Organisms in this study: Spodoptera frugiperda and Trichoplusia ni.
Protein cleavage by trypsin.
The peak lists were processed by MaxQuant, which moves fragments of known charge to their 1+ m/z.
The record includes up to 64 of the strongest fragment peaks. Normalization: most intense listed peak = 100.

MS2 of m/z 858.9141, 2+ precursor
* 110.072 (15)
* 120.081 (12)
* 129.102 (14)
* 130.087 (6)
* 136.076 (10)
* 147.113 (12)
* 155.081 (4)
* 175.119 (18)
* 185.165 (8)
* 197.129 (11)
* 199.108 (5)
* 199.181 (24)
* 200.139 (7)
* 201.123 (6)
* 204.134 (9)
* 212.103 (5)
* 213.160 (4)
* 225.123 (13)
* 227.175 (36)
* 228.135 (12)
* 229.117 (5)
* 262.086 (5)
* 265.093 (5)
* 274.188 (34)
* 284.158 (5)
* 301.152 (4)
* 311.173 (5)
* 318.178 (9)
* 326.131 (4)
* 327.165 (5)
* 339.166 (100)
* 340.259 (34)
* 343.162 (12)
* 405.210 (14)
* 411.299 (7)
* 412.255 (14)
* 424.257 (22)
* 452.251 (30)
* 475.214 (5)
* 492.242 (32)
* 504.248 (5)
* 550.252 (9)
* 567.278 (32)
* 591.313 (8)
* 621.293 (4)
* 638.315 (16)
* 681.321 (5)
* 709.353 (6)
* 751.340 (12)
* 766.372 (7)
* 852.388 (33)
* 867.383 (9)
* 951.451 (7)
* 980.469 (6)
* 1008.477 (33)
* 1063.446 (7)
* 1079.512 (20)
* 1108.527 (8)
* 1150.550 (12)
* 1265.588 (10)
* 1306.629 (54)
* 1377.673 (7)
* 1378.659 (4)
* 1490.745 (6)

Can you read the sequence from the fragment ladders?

The neutral mass is 1715.814 Da for the 2+ precursor at m/z 858.9141.

y series, read from the C-terminus, beginning at water plus a proton (19.018):
y1 147.113: +128.095 = K
y2 204.134: +57.021 = G
y3 318.178: +114.044 = N
y4 405.210: +87.032 = S
y5 492.242: +87.032 = S
y6 591.313: +99.071 = V
y7 751.340: +160.027 = C(+57.02)
y8 852.388: +101.048 = T
y9 951.451: +99.063 = V
y10 1008.477: +57.026 = G
y11 1079.512: +71.035 = A
y12 1150.550: +71.038 = A
y13 1265.588: +115.038 = D
y14 1378.659: +113.071 = L/I
Mass difference, last y ion to MH+: 338.16 = residues not identified by this step

b series read N-terminus first; origin at a proton (1.007):
b(n) 225.123: +224.116 = residues not identified by this step
b(n) 339.166: +114.043 = N
b(n) 452.251: +113.085 = L/I
b(n) 567.278: +115.027 = D
b(n) 638.315: +71.037 = A
b(n) 709.353: +71.038 = A
b(n) 766.372: +57.019 = G

Reading, N- to C-terminus: <224.116>NLDAAGVTC[Carbamidomethyl]VSSNGK (unresolved stretches are given as masses). Mass does not tell L from I, so L stands for either.

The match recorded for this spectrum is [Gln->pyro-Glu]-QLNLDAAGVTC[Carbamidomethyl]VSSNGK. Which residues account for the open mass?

Gap 224.116 -> [Gln->pyro-Glu]-QL (224.116)
The whole peptide comes to 1715.815 Da, against 1715.814 measured.

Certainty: 0.99
Fragment matches:
- y1, 147.11
- y2, 204.13
- y3, 318.18
- y4, 405.21
- y5, 492.24
- y6, 591.31
- y7, 751.34
- y8, 852.39
- y9, 951.45
- y10, 1008.48
- y11, 1079.51
- y12, 1150.55
- y13, 1265.59
- y14, 1378.66
- b2, 225.12
- b3, 339.17
- b4, 452.25
- b5, 567.28
- b6, 638.32
- b7, 709.35
- b8, 766.37
- y1-18, 129.10
- y1-17, 130.09
- y3-17, 301.15
- y5-17, 475.21
- y14-17^2, 681.32
- b5-17, 550.25
- b6-17, 621.29
- a2, 197.13
- a3, 311.17
- a4, 424.26
- int. LN-28, 200.14
- int. VT, 201.12
- int. LN, 228.14
- int. LD, 229.12
- int. TC[Carbamidomethyl], 262.09
- int. NLD, 343.16